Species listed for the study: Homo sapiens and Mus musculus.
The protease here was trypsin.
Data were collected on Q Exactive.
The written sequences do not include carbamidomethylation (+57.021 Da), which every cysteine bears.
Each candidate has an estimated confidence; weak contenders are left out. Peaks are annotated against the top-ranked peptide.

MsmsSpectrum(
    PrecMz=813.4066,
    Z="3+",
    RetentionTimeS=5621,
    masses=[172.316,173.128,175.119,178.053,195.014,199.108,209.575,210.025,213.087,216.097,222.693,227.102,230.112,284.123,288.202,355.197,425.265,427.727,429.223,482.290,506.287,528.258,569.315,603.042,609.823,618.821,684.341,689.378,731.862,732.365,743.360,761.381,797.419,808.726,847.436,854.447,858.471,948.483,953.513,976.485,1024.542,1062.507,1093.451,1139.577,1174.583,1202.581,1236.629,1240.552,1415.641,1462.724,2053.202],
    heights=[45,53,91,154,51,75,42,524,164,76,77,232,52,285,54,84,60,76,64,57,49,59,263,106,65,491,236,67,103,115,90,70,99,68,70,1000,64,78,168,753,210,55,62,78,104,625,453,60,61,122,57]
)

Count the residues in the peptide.
23 residues in total.

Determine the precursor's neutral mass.
With 1.00728 as the proton mass, (m/z − 1.00728) × 3 = 2437.198 Da.

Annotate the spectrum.
175.119: y1 +R; 288.202: y2 +I; 425.265: y3 +H; 482.290: y4 +G; 569.315: y5 +S; 684.341: y6 +D; 797.419: y7 +L; 854.447: y8 +G; 427.727: y8 2+; 953.513: y9 +V; 1024.542: y10 +A; 1139.577: y11 +D; 1236.629: y12 +P; 618.821: y12 2+; 1462.724: y14 +PE; 731.862: y14 2+; 216.097: b2 +SQ; 429.223: b4 +GR; 689.378: b6 +FL; 847.436: b8 +GT; 976.485: b9 +E; 1202.581: b11 +PE; 743.360: b14 2+ +PDA; 609.823: y12-H2O 2+; 528.258: b10-H2O 2+; 948.483: a9; 1174.583: a11; 199.108: EP-CO internal; 213.087: PD internal; 227.102: EP internal; 284.123: PDA internal; 732.365: y14 2+ 13C

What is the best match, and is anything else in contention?
SQGRFLGTEPEPDAVGLDSGHIR, high, 99%